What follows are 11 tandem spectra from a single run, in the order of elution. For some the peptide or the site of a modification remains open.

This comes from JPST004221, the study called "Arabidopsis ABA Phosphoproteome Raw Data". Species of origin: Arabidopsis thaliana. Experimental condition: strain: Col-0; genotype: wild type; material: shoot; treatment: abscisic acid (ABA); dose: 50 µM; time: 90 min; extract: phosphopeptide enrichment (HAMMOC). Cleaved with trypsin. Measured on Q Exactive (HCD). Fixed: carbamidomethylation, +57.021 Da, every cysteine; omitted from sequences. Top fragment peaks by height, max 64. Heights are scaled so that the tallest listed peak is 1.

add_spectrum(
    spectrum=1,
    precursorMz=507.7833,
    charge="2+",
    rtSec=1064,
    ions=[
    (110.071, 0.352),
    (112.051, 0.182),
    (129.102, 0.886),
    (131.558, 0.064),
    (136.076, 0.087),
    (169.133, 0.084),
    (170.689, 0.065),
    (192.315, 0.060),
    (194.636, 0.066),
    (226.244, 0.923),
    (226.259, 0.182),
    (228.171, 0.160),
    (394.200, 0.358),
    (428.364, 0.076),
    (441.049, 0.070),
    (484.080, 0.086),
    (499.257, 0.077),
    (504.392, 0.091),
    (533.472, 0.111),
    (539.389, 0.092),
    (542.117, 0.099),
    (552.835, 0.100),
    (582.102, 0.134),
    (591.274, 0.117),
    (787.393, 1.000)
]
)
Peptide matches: no confident match

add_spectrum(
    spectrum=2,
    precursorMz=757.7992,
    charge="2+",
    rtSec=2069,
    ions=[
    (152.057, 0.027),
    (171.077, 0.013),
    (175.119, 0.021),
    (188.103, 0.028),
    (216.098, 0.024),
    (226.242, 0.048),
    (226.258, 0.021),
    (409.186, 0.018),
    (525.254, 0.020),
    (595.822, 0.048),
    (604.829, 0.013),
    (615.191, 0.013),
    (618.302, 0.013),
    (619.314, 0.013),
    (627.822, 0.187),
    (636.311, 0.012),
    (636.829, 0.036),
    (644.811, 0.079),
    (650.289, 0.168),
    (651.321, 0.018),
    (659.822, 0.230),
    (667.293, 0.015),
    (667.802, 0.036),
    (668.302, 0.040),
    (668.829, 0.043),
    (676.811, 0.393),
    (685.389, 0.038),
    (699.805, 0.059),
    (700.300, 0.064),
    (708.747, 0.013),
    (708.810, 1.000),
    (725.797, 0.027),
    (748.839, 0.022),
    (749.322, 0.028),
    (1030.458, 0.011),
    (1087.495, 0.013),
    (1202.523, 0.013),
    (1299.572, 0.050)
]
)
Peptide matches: unknown

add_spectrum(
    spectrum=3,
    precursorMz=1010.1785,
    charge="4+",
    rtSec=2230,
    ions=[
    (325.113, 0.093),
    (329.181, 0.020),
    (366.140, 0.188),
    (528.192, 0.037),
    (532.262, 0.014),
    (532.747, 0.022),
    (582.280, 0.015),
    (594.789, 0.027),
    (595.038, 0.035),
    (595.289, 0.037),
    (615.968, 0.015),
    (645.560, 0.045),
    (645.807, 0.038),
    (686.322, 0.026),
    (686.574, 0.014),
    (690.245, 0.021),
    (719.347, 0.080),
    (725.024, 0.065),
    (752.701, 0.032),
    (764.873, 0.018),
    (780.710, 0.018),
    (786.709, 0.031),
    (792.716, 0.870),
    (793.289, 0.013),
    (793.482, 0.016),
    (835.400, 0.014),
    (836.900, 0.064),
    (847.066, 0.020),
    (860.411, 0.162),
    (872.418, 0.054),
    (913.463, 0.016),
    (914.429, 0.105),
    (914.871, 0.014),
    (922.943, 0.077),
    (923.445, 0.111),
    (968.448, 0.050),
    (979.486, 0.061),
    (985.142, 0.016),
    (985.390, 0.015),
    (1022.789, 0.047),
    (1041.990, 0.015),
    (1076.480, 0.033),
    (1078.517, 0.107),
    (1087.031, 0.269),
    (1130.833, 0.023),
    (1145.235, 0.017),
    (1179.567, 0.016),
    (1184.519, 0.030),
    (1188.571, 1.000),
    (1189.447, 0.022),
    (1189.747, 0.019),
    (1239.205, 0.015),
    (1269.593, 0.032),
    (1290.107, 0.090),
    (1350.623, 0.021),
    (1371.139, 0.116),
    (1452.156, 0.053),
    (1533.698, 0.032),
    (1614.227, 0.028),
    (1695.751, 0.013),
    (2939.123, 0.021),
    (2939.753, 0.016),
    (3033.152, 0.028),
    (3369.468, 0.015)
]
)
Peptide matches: unknown

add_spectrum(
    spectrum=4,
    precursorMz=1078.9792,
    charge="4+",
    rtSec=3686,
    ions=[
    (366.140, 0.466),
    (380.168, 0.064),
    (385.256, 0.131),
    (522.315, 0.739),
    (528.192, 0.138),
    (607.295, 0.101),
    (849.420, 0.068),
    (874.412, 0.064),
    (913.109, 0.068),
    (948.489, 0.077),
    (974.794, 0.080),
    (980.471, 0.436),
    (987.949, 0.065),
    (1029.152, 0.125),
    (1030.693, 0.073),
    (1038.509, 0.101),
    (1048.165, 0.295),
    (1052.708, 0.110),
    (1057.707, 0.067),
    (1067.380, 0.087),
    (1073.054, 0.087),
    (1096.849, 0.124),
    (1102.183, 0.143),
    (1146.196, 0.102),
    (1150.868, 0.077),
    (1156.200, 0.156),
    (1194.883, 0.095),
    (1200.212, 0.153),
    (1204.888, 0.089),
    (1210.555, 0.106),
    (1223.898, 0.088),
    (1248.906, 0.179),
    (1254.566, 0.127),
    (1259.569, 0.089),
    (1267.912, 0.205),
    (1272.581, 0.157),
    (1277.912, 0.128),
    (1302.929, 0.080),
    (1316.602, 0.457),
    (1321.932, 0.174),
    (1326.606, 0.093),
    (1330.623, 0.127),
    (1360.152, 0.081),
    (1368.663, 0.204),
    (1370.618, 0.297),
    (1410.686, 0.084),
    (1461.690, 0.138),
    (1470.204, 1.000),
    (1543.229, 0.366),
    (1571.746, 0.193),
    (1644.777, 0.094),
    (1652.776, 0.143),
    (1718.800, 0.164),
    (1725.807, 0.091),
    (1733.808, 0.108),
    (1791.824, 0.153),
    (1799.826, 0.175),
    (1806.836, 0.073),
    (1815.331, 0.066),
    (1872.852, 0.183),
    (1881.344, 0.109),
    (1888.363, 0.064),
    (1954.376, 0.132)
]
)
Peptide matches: not identified

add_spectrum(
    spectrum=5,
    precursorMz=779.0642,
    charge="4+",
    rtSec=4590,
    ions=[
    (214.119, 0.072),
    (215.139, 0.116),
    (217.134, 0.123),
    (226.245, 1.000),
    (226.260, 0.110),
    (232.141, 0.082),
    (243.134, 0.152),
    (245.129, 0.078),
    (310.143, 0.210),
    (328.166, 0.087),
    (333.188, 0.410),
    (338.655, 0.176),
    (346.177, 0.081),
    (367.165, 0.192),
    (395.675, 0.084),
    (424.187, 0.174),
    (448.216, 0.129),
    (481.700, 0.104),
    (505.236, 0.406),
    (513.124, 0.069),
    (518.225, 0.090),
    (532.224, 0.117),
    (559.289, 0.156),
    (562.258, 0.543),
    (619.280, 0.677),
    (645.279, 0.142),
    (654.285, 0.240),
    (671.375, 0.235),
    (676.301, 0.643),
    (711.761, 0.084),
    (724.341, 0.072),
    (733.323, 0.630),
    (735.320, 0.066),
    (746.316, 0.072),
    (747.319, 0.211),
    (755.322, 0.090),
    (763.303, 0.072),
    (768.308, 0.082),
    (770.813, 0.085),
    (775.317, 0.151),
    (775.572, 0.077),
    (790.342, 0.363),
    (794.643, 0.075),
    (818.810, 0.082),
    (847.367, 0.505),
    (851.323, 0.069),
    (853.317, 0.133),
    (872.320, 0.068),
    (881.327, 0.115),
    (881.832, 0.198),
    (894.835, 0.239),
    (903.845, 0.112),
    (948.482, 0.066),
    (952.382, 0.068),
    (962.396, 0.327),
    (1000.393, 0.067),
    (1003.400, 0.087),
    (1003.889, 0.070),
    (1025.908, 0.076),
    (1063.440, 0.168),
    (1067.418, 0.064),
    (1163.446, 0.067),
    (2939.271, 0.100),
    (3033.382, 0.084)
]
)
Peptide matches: no peptide assigned

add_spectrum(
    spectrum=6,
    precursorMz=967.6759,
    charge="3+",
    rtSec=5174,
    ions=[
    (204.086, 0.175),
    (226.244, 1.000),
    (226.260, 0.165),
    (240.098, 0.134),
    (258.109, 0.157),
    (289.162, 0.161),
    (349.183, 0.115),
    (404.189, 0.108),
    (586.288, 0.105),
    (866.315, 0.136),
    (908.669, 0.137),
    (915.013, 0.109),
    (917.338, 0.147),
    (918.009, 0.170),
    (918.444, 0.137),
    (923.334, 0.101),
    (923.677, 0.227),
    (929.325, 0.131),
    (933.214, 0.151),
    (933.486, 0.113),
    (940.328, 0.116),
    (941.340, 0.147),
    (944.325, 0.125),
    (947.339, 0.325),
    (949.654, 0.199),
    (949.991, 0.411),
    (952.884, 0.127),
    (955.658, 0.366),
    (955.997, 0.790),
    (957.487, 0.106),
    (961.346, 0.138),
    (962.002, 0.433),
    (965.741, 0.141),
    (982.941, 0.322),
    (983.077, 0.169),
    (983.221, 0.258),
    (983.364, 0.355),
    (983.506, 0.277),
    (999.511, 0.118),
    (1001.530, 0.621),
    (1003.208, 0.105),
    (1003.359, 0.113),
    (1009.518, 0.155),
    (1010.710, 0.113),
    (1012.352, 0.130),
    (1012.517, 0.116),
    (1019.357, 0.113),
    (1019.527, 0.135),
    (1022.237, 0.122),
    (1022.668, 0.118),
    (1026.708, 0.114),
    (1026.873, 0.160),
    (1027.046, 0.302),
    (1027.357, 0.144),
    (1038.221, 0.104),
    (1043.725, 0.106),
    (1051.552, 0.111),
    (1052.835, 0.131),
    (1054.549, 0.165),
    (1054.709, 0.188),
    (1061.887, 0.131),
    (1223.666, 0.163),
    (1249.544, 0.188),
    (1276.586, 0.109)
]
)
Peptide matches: not identified

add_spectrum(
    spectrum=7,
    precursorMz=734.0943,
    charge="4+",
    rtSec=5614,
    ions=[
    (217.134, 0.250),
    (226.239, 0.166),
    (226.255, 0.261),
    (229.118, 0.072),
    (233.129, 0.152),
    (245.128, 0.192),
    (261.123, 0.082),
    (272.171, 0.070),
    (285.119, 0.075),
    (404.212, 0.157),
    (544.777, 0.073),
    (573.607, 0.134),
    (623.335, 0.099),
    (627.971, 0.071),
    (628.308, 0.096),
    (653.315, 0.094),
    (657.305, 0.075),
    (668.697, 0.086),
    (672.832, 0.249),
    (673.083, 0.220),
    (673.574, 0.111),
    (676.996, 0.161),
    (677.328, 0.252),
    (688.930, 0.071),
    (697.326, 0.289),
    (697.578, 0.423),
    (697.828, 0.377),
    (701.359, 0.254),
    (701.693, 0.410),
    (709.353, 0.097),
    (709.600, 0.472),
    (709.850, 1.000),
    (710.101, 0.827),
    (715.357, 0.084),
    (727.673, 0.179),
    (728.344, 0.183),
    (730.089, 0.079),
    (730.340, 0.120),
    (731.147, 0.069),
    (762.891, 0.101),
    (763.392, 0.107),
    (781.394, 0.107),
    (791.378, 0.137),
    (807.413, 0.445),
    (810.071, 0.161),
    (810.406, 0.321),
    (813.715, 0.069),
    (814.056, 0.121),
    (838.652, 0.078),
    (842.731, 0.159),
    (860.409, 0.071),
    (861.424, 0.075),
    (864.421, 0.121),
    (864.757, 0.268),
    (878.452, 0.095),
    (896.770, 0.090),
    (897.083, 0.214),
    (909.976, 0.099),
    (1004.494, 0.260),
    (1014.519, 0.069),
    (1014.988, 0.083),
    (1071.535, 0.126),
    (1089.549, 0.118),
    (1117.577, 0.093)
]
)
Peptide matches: no peptide assigned

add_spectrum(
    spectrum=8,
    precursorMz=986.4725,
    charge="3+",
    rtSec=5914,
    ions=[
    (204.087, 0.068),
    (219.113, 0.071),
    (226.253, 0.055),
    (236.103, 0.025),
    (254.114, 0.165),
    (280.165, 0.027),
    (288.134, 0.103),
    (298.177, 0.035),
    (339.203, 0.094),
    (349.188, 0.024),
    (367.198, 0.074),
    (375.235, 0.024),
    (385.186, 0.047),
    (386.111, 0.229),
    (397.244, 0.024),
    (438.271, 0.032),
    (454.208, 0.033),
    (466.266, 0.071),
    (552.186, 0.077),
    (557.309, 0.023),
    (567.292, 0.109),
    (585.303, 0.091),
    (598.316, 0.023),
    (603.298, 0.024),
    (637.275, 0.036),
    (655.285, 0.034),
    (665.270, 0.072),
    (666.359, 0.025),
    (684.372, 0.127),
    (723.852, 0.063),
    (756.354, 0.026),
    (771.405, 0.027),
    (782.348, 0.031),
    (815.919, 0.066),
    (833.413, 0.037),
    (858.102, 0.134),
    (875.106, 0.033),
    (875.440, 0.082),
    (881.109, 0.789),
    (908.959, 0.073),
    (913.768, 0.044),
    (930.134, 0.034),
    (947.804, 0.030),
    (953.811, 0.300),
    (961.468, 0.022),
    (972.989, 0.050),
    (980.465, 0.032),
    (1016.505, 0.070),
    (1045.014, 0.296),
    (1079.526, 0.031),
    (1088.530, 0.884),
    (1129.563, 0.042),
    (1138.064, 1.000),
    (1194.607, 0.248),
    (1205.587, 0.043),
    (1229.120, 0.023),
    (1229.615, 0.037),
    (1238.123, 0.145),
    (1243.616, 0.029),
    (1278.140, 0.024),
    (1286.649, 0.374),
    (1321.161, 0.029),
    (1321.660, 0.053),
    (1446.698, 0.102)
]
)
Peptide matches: no peptide assigned

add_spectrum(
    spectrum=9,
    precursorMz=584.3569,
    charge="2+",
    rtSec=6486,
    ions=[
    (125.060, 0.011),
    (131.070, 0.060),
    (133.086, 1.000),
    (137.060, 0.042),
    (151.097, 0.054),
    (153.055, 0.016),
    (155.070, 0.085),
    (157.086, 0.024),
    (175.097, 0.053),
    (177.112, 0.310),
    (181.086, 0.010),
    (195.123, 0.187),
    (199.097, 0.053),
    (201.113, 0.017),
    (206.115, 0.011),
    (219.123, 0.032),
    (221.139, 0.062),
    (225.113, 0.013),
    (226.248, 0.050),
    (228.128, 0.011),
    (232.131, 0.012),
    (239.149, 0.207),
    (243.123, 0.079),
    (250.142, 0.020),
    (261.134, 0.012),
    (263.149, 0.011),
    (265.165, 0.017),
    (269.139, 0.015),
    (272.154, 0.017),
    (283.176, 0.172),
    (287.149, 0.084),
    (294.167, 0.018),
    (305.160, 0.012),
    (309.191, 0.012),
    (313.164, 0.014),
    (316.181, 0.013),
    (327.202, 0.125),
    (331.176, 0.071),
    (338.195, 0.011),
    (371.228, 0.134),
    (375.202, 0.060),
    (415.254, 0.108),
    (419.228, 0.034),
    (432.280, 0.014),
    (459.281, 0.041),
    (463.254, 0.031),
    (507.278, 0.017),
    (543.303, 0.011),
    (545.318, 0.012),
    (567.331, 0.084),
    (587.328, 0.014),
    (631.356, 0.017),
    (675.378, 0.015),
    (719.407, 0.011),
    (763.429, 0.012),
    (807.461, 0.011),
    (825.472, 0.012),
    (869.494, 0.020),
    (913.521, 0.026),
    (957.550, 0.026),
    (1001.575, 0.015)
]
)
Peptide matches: not identified

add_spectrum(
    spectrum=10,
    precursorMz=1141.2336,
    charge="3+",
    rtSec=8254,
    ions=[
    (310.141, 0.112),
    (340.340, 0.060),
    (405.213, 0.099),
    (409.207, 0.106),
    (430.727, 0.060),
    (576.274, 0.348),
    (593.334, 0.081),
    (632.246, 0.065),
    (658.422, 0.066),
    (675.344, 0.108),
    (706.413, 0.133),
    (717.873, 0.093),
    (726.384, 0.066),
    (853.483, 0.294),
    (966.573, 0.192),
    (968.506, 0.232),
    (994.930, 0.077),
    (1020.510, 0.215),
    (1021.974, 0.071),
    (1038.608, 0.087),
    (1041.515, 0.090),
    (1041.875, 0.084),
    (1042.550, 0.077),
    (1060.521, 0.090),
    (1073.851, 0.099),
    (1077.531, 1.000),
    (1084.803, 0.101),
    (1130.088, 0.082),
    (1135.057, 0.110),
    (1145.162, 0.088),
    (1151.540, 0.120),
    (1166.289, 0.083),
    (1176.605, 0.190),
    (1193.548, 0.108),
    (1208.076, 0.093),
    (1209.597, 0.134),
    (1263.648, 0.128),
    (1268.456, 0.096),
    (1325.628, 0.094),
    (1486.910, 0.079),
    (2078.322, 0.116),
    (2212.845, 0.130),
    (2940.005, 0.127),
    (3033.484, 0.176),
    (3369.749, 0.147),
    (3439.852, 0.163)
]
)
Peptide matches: unidentified

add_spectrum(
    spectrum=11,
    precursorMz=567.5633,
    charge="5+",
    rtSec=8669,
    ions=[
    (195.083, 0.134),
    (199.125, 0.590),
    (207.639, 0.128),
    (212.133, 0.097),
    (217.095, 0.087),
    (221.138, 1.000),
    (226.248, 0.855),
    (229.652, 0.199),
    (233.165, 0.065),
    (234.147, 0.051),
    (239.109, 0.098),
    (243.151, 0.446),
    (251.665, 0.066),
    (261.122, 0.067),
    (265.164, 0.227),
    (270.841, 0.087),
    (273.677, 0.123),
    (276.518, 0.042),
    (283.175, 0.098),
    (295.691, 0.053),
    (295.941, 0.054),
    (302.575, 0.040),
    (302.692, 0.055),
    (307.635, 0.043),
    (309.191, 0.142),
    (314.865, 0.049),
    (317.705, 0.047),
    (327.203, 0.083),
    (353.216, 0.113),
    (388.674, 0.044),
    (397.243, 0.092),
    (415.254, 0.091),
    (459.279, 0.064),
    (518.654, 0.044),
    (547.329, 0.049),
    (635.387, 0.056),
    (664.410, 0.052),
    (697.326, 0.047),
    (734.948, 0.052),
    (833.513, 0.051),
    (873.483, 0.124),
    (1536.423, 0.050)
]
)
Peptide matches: unidentified